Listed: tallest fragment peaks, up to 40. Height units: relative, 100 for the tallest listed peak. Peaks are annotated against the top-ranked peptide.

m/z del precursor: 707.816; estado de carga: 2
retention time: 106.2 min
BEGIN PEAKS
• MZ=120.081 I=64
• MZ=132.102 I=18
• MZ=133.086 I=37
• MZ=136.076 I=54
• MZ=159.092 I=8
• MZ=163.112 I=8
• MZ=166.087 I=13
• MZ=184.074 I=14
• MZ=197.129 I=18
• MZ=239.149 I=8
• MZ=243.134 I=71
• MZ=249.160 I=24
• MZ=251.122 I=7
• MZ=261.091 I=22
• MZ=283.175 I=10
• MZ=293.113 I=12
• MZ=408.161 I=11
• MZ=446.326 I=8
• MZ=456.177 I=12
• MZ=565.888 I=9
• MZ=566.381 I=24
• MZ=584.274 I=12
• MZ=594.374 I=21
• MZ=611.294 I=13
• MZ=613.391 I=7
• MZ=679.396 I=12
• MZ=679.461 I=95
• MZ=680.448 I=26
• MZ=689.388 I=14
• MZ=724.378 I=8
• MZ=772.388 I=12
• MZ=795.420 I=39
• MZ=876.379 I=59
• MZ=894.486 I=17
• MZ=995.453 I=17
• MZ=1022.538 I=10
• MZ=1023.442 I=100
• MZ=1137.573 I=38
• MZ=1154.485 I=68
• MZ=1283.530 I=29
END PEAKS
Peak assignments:
120.081 → Imm-F
132.102 → y1
136.076 → Imm-Y
243.134 → y2-H2O
261.091 → int. ME
293.113 → int. YE
408.161 → int. EFM
456.177 → int. YYE
584.274 → b4
876.379 → b6
995.453 → a7
1023.442 → b7
1154.485 → b8
1283.530 → b9
Putative IDs: {"KYYEYEFMEL": "99%"}
Bonds covered: 5 of 9; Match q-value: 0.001; Measured neutral mass: 1413.617 Da; Residues the ladder does not order: K1-E4, Y5-E6

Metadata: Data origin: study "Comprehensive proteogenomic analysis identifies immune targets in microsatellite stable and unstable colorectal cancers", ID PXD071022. Sample origin: Homo sapiens. Recorded for this sample: material: primary tumor tissue (large intestine); clinical group: colorectal adenocarcinoma; extract: HLA class I peptides (W6/32 immunoprecipitation). Measurement was carried out with no protease digestion. The measurements were made on Orbitrap Ascend.